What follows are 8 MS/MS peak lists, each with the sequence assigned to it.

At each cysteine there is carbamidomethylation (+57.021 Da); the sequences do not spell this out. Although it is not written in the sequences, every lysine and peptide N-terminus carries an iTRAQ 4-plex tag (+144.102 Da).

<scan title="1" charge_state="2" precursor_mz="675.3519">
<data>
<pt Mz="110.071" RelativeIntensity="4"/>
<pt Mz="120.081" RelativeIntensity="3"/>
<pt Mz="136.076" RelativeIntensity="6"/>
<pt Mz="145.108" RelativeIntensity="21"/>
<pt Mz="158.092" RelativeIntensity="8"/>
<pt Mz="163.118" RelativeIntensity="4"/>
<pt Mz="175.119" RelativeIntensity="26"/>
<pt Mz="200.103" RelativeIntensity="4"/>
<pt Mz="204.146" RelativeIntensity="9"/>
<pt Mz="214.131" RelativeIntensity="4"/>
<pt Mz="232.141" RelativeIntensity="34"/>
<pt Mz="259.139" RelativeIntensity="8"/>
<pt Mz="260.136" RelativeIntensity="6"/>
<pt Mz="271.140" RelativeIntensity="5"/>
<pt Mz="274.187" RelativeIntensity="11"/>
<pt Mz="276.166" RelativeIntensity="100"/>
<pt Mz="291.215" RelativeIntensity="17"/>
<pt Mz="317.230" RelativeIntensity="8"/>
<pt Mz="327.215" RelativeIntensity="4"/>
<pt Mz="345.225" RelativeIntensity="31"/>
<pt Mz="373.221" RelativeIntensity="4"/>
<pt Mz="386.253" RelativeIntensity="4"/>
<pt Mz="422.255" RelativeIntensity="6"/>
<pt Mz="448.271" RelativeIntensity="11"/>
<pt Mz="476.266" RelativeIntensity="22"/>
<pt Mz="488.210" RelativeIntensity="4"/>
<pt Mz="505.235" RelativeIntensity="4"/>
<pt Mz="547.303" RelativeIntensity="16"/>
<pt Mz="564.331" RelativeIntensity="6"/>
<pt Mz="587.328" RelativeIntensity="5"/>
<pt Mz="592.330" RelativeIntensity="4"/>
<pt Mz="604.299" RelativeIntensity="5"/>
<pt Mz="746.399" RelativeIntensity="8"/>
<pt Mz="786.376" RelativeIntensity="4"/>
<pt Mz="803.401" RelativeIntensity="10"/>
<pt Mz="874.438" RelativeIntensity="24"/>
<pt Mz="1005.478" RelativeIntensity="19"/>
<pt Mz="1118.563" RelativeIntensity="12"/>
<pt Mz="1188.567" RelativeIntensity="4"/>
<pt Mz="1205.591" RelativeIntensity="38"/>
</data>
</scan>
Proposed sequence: SLMAQAVNDTR (very strong, 99%)
Identified fragments:
ion	m/z
intact tag	145.108
y1-NH3	158.092
y1	175.119
AQ internal	200.103
a1	204.146
b1	232.141
y2-NH3	259.139
AQA internal	271.140
y2	276.166
a2	317.230
b2-H2O	327.215
b2	345.225
a3	448.271
b3	476.266
y4-NH3	488.210
y4	505.235
b4	547.303
y5	604.299
b6	746.399
y7-NH3	786.376
y7	803.401
y8	874.438
y9	1005.478
y10	1118.563

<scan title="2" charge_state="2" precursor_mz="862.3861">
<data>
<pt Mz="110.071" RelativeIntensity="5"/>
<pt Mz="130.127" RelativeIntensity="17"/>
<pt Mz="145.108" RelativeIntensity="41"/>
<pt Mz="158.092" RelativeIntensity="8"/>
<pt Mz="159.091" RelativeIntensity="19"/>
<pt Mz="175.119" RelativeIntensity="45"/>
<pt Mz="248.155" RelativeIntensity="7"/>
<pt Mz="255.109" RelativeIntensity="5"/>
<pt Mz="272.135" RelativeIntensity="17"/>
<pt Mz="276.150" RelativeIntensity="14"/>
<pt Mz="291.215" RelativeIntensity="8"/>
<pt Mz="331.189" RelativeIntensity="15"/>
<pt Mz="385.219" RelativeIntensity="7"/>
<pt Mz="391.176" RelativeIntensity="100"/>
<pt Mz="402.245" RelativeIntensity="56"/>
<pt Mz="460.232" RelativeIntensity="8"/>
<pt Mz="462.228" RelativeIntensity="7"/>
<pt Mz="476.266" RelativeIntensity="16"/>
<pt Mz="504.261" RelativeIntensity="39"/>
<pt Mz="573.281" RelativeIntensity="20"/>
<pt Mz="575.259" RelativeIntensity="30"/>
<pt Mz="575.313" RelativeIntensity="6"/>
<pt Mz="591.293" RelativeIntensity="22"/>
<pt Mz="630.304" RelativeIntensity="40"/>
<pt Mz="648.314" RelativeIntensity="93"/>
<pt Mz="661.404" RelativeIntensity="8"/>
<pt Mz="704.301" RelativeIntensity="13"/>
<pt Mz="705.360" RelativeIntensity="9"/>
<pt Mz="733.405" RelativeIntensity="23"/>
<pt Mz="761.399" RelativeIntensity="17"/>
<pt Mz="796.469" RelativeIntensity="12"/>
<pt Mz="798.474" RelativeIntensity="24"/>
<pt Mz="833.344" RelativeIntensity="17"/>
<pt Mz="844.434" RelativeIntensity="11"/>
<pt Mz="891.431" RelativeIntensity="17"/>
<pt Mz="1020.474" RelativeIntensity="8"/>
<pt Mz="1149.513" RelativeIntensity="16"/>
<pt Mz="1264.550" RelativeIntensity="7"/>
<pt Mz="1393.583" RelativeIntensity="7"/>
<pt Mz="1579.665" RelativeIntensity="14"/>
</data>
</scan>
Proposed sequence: WEDEEWSTDLNR (very strong, 99%)
Identified fragments:
ion	m/z
intact tag	145.108
y1-NH3	158.092
W immonium	159.091
y1	175.119
y2-NH3	272.135
b1	331.189
y3-NH3	385.219
y3	402.245
b2	460.232
b3	575.259
b4	704.301
b5	833.344
y7	891.431
y8	1020.474
y9	1149.513
y10	1264.550
y11	1393.583

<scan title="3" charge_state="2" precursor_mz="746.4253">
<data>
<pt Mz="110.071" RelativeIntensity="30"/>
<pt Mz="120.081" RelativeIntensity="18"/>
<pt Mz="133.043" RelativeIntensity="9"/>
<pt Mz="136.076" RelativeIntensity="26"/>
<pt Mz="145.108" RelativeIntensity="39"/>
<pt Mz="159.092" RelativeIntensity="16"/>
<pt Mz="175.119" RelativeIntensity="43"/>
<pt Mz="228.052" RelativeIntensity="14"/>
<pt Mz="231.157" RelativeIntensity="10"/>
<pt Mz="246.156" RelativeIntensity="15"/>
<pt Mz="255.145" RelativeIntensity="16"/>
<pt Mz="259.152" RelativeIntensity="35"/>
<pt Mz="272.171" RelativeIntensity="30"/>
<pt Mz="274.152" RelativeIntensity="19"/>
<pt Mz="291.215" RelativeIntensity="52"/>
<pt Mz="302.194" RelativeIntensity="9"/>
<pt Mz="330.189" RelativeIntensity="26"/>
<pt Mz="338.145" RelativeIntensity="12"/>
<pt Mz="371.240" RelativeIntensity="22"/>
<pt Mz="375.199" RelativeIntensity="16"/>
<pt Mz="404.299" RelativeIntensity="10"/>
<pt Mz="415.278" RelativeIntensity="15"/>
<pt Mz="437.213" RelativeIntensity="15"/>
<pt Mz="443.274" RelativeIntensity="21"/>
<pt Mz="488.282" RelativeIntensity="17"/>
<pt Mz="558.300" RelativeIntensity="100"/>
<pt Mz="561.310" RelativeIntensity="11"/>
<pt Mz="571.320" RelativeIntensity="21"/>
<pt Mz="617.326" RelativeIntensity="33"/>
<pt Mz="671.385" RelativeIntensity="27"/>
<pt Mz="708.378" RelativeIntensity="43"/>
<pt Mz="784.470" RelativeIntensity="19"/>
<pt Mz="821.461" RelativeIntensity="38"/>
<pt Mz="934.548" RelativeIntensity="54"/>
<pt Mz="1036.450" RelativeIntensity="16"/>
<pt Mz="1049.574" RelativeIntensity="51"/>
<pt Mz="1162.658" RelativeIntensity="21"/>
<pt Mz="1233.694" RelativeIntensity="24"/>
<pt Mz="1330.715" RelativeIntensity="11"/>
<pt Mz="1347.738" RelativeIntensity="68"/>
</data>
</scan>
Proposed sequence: NALDILHAEVPR (very strong, 99%)
Identified fragments:
ion	m/z
H immonium	110.071
intact tag	145.108
y1	175.119
a1	231.157
y2-NH3	255.145
b1	259.152
y2	272.171
a2	302.194
b2	330.189
HAE internal	338.145
y3	371.240
a3	415.278
HAEV internal	437.213
b3	443.274
b4	558.300
b9++	561.310
y5	571.320
b5	671.385
y6	708.378
b6	784.470
y7	821.461
y8	934.548
y9	1049.574
y10	1162.658
y11	1233.694

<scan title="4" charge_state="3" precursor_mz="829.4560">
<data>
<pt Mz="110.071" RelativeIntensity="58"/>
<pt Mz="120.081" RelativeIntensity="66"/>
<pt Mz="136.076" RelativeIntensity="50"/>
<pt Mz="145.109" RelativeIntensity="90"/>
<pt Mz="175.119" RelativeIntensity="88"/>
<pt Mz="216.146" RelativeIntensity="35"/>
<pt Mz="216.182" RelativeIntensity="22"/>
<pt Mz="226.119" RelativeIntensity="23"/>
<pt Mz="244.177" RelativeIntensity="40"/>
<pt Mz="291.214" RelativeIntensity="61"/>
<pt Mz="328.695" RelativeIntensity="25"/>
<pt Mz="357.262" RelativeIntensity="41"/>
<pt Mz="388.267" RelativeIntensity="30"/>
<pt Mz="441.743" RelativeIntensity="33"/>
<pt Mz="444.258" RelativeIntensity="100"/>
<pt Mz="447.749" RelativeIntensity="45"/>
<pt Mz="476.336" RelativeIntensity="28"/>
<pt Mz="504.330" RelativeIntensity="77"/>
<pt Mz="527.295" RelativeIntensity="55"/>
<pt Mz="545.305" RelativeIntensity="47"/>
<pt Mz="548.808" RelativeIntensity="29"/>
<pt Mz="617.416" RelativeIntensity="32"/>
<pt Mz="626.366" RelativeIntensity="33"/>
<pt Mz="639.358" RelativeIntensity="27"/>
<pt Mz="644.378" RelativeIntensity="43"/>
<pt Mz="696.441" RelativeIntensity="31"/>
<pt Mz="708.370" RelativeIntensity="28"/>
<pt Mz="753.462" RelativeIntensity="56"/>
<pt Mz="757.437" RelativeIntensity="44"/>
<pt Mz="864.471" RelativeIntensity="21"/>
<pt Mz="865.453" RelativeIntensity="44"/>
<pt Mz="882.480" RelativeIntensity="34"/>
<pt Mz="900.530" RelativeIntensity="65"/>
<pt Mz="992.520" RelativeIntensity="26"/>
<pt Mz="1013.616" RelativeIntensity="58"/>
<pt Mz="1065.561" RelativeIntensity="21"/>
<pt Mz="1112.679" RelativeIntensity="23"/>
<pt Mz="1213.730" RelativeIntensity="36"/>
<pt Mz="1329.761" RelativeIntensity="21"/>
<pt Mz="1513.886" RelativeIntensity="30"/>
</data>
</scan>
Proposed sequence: VLFICTANVIDTIPEPLRDR (strong, 90%)
Identified fragments:
ion	m/z
F immonium	120.081
intact tag	145.109
y1	175.119
a1	216.182
b1	244.177
y5++	328.695
b2	357.262
y7++	441.743
a3	476.336
b3	504.330
y9++	548.808
b4	617.416
y5-NH3	639.358
PEPLRD internal	708.370
y7-H2O	864.471
y7-NH3	865.453
y7	882.480
y18++	1065.561

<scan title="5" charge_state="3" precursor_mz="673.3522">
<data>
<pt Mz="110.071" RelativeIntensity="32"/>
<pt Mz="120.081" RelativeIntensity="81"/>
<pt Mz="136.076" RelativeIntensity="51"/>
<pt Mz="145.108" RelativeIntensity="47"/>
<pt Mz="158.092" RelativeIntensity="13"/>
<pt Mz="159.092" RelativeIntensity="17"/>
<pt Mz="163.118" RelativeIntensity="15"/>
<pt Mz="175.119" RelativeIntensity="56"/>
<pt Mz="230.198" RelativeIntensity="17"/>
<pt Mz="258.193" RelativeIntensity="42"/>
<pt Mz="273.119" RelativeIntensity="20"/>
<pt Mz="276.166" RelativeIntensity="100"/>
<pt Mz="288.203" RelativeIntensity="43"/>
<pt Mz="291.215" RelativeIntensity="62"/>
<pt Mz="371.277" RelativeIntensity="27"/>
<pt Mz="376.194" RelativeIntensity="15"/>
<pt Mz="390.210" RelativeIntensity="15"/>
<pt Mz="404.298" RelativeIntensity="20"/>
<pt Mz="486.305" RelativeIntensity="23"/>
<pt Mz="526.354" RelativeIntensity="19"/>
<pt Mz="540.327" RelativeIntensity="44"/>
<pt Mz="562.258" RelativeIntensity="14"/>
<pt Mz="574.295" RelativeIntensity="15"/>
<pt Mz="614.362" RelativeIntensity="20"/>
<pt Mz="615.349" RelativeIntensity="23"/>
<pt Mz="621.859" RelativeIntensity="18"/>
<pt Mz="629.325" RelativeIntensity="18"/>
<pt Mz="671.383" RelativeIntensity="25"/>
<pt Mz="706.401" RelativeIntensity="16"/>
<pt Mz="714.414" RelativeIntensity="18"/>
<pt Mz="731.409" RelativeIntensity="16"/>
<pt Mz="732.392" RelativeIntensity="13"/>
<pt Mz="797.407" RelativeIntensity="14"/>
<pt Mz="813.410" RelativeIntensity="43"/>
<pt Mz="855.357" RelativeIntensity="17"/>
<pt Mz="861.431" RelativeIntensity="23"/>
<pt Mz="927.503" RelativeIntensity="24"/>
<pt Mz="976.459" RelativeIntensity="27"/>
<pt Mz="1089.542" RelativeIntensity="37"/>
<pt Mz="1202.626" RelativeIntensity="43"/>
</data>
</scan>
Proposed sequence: QGPLPCFFGAQGPQITR (strong, 90%)
Identified fragments:
ion	m/z
F immonium	120.081
intact tag	145.108
y1-NH3	158.092
y1	175.119
y2	276.166
b4	540.327
y5	614.362
y6	671.383
b6	797.407
y9	927.503

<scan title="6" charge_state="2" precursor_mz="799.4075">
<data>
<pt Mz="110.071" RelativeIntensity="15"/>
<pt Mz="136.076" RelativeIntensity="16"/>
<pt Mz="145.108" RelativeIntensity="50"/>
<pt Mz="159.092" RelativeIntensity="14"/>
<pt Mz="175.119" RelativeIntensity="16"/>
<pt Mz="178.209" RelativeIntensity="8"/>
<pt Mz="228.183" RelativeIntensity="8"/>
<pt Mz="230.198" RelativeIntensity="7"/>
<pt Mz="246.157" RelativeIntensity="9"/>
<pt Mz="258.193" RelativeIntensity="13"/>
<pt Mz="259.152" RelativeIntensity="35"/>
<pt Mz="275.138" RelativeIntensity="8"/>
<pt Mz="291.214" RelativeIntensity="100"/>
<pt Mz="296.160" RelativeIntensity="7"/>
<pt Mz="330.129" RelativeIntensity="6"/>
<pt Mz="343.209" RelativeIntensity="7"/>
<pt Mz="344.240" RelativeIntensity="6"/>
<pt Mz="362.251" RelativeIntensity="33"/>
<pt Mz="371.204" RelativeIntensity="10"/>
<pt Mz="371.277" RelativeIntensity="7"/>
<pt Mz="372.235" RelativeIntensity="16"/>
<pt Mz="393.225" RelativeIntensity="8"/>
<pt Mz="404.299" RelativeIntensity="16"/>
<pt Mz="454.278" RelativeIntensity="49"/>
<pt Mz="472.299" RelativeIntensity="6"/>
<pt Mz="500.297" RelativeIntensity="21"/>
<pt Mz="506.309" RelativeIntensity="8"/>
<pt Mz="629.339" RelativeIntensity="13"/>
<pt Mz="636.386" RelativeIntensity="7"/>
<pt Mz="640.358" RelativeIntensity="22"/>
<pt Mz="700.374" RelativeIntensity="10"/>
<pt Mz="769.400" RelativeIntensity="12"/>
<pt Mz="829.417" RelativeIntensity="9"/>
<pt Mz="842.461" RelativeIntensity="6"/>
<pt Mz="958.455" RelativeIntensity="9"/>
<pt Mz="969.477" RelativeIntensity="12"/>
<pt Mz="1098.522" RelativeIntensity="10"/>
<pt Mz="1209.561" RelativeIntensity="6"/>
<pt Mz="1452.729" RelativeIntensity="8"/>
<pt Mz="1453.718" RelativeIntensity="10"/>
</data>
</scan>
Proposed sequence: NLQEAEEWYK (very strong, 99%)
Identified fragments:
ion	m/z
Y immonium	136.076
intact tag	145.108
W immonium	159.092
b1	259.152
y1	291.214
EAE internal	330.129
a2	344.240
b2	372.235
y2	454.278
a3	472.299
b3	500.297
b4	629.339
y3	640.358
b5	700.374
y4	769.400
b6	829.417
b7	958.455
y6	969.477
y7	1098.522
y8-NH3	1209.561

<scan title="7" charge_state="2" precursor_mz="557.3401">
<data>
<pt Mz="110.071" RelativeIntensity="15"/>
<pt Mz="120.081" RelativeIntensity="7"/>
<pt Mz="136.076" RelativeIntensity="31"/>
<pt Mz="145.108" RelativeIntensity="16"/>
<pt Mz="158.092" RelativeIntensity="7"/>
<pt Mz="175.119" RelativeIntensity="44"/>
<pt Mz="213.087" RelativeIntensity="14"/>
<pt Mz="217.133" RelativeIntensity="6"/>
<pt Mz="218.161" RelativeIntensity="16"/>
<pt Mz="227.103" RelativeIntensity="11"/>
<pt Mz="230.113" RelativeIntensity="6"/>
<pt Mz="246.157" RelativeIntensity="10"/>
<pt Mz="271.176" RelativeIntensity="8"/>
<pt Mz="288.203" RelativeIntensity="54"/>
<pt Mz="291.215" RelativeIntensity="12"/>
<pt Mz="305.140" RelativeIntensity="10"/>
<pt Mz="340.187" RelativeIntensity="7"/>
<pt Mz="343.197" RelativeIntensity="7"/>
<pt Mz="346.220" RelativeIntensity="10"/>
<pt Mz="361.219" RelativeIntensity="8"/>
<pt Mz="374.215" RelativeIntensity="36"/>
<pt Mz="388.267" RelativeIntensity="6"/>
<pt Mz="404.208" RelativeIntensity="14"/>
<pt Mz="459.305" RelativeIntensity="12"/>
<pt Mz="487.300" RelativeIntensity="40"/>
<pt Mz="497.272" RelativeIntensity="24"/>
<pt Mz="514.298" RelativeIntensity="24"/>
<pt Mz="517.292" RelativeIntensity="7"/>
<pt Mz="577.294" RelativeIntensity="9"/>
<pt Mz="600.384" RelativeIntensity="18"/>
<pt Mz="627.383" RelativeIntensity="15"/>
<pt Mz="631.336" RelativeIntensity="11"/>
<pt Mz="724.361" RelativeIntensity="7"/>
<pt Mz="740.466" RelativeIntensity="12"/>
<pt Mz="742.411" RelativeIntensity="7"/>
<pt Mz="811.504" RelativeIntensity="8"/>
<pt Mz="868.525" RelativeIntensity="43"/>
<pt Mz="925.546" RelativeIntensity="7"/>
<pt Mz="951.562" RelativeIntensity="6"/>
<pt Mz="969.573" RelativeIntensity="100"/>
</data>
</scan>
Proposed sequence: TGAIIPELR (very strong, 99%)
Identified fragments:
ion	m/z
intact tag	145.108
y1-NH3	158.092
y1	175.119
a1	218.161
PE internal	227.103
b1	246.157
y2-NH3	271.176
y2	288.203
IPE internal	340.187
a3	346.220
b3	374.215
a4	459.305
b4	487.300
y4-NH3	497.272
y4	514.298
b5	600.384
y5	627.383
y6	740.466
y7	811.504
y8	868.525

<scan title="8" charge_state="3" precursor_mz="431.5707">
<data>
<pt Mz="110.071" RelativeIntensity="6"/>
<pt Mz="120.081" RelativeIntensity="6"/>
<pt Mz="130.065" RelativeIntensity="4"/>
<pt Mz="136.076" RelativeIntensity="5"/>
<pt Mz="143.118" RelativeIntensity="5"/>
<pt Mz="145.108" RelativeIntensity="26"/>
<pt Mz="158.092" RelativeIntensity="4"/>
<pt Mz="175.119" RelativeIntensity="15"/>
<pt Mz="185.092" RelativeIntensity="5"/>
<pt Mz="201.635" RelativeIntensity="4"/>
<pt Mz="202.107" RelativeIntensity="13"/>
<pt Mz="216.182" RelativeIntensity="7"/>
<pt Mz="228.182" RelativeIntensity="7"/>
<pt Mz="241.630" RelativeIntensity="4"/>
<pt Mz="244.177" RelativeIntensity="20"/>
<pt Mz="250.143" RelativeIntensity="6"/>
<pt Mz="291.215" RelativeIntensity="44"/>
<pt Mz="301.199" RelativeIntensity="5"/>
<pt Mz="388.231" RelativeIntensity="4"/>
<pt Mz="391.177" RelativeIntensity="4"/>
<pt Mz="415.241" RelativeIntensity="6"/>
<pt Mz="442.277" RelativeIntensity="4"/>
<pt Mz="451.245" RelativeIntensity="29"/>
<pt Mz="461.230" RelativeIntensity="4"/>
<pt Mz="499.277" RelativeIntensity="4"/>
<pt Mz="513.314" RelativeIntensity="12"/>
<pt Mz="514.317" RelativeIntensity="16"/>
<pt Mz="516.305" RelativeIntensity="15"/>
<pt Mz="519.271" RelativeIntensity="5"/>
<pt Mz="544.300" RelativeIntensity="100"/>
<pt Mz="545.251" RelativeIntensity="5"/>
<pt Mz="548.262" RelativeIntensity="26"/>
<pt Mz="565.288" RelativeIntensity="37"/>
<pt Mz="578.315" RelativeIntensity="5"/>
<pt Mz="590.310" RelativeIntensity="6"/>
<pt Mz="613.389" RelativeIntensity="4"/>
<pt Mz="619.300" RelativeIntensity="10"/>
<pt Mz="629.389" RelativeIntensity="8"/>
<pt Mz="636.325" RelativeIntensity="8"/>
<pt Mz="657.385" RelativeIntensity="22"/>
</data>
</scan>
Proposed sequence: VWNLANCK (very strong, 99%)
Identified fragments:
ion	m/z
intact tag	145.108
a1	216.182
b1	244.177
y1	291.215
y2	451.245
a3	516.305
b3	544.300
y3-NH3	548.262
y3	565.288
y4-NH3	619.300
a4	629.389
y4	636.325
b4	657.385

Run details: organism=Mus musculus. Sample conditions: material: sperm; itraq mix: Cmtm4 knockout and wild type. Enzyme: trypsin. Instrument | Q Exactive.